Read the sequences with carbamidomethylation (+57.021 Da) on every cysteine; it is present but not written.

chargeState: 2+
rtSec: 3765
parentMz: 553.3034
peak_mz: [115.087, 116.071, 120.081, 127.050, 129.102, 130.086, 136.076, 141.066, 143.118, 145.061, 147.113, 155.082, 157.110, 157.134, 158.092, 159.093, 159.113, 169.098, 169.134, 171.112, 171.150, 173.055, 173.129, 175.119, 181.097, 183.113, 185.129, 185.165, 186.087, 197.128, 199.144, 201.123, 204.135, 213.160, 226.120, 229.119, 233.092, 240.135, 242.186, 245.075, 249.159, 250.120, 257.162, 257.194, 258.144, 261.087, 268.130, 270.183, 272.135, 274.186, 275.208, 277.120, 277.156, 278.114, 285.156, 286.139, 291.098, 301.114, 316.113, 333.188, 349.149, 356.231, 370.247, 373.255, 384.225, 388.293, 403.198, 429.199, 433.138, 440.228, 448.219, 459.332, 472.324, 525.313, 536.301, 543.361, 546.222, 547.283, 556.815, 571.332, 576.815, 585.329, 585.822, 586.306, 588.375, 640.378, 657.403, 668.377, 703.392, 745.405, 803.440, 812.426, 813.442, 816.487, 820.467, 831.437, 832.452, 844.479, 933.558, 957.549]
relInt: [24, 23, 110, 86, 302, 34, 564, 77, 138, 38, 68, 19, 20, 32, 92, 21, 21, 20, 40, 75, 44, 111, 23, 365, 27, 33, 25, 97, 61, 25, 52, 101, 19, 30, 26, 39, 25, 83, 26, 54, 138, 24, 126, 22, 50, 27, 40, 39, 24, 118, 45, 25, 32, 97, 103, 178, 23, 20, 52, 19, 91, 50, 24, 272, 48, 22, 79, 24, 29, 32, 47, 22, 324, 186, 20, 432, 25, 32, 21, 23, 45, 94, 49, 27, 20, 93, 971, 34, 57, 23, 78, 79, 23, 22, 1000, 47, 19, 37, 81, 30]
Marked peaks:
mz,ion
175.12,y1
274.19,y2
373.26,y3
472.32,y4
543.36,y5
657.40,y6
820.47,y7
933.56,y8
173.06,b2
286.14,b3
157.11,y1-H2O
158.09,y1-NH3
257.16,y2-NH3
356.23,y3-NH3
640.38,y6-NH3
803.44,y7-NH3
268.13,b3-H2O
546.22,b5-NH3
145.06,a2
258.14,a3
143.12,AV-CO internal
171.11,AV internal
171.15,VV-CO internal
186.09,NA internal
199.14,VV internal
201.12,DI-CO internal
229.12,DI internal
249.16,IY-CO internal
250.12,YN-CO internal
270.18,AVV internal
277.16,IY internal
278.11,YN internal
285.16,NAV internal
349.15,YNA internal
384.23,NAVV internal
448.22,YNAV internal
136.08,imm. Y
Proposed sequence: GDIYNAVVVR (99%)
Modified residues: none | Elemental formula: C49H80N14O15 | Calculated mass: 1104.5928 Da | Explained intensity: 69% | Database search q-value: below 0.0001 | Source protein: Large ribosomal subunit protein uL14 (rplN, Q1LI47) | Location: 55-64 | Observed mass: 1104.592 Da | Order not fixed by the main ion series: G1-D2

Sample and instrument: The origin of the sample is Cupriavidus metallidurans CH34. Sample details: medium: Tris-buffered mineral salt medium with sodium gluconate. Enzymatic digestion was performed using trypsin. The peptide ions were fragmented by HCD; the mass spectrometer was Orbitrap Exploris 480.